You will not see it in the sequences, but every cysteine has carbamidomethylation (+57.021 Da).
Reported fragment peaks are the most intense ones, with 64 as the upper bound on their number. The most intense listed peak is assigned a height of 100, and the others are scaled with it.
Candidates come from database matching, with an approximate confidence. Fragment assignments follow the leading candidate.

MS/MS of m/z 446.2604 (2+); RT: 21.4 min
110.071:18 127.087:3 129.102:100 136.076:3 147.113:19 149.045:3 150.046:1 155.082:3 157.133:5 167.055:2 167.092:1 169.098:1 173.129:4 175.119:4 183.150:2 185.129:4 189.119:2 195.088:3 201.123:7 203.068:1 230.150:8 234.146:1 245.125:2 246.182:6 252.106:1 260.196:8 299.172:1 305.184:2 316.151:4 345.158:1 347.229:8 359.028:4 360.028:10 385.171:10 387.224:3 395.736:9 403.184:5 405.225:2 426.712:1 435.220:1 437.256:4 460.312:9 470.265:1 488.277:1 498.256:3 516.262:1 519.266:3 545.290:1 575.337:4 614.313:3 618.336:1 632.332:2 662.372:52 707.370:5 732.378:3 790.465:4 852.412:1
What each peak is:
y1-H2O: 129.10
y1: 147.11
b2: 230.15
y2: 260.20
b3-H2O: 299.17
internal SDL: 316.15
y3: 347.23
y7-NH3 2+: 387.22
y7 2+: 395.74
internal SDLS: 403.18
precursor-H2O 2+: 437.26
y4: 460.31
b5: 545.29
y5: 575.34
b6-H2O: 614.31
b6: 632.33
y6: 662.37
y7: 790.47
Call: TKSDLSLK (prob. 0.99)
Molecular formula: C38H70N10O14 | Theoretical neutral mass: 890.5073 Da | Explained intensity: 66% | From protein: Two pore channel protein 1 (TPCN1, Q9ULQ1) | Taxon: Homo sapiens

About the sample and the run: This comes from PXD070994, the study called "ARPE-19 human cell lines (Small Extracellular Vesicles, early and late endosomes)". This sample is of Homo sapiens origin. Conditions of this sample: strain: ARPE-19; material: late endosomes; genotype: wild type. Cleavage enzyme: trypsin. Recorded on Q Exactive HF.